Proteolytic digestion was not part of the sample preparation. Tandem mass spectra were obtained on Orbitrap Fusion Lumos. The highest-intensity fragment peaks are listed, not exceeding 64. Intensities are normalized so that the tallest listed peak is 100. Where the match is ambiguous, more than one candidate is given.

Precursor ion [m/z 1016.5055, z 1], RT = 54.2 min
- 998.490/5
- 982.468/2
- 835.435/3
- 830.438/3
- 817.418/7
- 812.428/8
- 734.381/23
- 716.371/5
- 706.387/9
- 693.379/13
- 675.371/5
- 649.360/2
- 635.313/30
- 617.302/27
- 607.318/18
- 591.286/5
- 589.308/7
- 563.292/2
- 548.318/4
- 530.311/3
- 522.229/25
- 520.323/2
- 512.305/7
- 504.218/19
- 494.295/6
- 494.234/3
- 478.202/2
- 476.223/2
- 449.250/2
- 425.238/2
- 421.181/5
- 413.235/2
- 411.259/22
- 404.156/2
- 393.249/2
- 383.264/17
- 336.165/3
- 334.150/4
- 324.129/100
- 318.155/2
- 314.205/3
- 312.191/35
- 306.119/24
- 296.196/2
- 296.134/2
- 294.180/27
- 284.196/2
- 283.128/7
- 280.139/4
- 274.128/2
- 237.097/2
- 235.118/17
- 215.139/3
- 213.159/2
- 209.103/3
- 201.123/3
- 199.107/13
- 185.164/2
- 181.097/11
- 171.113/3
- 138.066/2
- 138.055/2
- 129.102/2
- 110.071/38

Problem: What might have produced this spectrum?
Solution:
#1 DAHPTLVTY - confident

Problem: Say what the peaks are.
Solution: {"immonium H": 110.071, "internal-PT-CO": 171.113, "internal-PT-H2O": 181.097, "internal-LV-CO": 185.164, "internal-PT": 199.107, "internal-VT": 201.123, "internal-AH": 209.103, "internal-LV": 213.159, "internal-TL": 215.139, "internal-HP": 235.118, "y2": 283.128, "internal-PTL-H2O": 294.180, "a3": 296.134, "internal-TLV-H2O": 296.196, "internal-PTL": 312.191, "internal-TLV": 314.205, "internal-HPT-H2O": 318.155, "b3": 324.129, "internal-HPT": 336.165, "internal-PTLV": 411.259, "b4": 421.181, "internal-HPTL": 449.250, "a5": 494.234, "b5-H2O": 504.218, "internal-PTLVT": 512.305, "b5": 522.229, "a6": 607.318, "b6-H2O": 617.302, "b6": 635.313, "y6-H2O": 675.371, "y6": 693.379, "a7": 706.387, "b7-H2O": 716.371, "b7": 734.381, "y7-H2O": 812.428, "b8-H2O": 817.418, "y7": 830.438, "b8": 835.435, "p-H2O": 998.490}

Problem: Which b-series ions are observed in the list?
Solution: b3, b4, b5, b6, b7 and b8.

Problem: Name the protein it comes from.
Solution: N(6)-adenosine-methyltransferase catalytic subunit METTL3 (METTL3, Q86U44, Homo sapiens), residues 139 to 147.

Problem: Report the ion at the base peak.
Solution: m/z 324.129 is due to b3, that is, the first 3 residues (DAH), charge 1+.